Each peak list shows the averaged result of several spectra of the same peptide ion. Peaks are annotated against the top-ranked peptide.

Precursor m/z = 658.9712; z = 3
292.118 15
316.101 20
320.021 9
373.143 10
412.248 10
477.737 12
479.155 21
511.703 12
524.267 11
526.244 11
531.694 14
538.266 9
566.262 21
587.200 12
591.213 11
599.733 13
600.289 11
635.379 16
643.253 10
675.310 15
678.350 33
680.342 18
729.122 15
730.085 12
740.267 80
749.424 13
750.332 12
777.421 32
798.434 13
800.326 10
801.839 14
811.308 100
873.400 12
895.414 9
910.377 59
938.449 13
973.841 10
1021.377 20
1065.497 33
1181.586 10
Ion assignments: 316.10: y2; 479.16: y3; 740.27: y5; 811.31: y6; 910.38: y7; 599.73: y9^2; 678.35: b7; 777.42: b8; 1065.50: b10; 1021.38: y8-17; 591.21: y9-17^2; 749.42: a8
First choice: IGFGFGVVC(+57.02)QVANFYC(+57.02)H
Conf.: fairly high
PTMs: carbamidomethylation on C9 and carbamidomethylation on C16; Calculated monoisotopic mass: 1973.8917 Da; Explained intensity: 56%; Residues whose order the peaks leave open: I1-V7, C9-Q10, N13-F14, C16-H17

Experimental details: Species sampled: Zea mays. Fragmentation mode: CID.